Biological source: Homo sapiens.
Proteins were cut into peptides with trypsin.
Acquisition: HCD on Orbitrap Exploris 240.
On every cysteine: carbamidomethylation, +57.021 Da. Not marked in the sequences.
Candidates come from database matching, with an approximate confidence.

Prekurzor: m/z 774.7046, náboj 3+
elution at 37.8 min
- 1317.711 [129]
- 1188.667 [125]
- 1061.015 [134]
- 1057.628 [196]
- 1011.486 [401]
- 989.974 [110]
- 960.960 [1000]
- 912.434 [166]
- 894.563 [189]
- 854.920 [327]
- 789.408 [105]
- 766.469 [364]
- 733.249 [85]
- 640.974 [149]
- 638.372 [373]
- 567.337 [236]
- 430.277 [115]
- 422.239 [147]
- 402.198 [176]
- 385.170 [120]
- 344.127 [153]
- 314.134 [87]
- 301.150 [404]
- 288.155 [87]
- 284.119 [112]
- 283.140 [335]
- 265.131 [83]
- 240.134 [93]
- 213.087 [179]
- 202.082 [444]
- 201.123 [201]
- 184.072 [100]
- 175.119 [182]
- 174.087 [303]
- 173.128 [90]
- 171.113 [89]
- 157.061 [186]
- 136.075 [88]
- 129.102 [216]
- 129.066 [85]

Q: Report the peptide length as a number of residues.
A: Peptide length = 20 residues.

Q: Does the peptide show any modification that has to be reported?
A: Negative.

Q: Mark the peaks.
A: 175.119: y1+, 430.277: y4+, 567.337: y5+, 638.372: y6+, 766.469: y7+, 894.563: y8+, 1057.628: y9+, 1188.667: y10+, 1317.711: y11+, 789.408: y13++, 854.920: y14++, 912.434: y15++, 960.960: y16++, 1011.486: y17++, 1061.015: y18++, 202.082: b2+, 301.150: b3+, 402.198: b4+, 184.072: b2-H2O+, 283.140: b3-H2O+, 385.170: b4-NH3+, 174.087: a2+, 173.128: int VT-CO, 201.123: int VT, 213.087: int PD, 288.155: int SVT, 314.134: int TPD, 344.127: int PDM, 733.249: int PDMMEE, 136.075: immonium Y

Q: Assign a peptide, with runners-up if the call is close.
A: NSVTPDMMEEMYKKAHAAIR [99%]